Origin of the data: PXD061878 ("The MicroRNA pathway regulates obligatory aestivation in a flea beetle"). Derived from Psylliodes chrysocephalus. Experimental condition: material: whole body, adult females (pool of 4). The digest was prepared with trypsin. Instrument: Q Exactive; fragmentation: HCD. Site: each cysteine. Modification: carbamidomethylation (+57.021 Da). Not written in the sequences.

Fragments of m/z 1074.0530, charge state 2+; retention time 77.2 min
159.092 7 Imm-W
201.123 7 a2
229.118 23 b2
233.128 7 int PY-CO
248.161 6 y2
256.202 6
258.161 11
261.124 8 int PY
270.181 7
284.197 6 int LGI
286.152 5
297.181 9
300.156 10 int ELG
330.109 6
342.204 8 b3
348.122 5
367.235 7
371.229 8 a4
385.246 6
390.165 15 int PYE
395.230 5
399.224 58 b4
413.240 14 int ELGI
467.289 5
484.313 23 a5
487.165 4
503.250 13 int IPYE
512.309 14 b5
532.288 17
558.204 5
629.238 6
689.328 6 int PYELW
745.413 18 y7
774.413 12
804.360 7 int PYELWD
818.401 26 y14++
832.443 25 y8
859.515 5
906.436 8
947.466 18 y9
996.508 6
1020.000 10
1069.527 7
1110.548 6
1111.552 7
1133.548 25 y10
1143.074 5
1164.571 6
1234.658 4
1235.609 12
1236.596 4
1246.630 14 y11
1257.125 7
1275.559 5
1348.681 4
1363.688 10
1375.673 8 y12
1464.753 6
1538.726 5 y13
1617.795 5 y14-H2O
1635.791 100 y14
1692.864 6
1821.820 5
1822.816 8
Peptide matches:
1. VELGIPYELWDSPSAEITK - firm
Modifications: none | Intensity explained: 66% | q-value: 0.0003 | From protein: DUF3456 domain-containing protein (PSYICH_LOCUS766, A0A9P0CEB2) | Organism: Psylliodes chrysocephalus | Order not shown by the fragments: V1-E2, P13-I17, T18-K19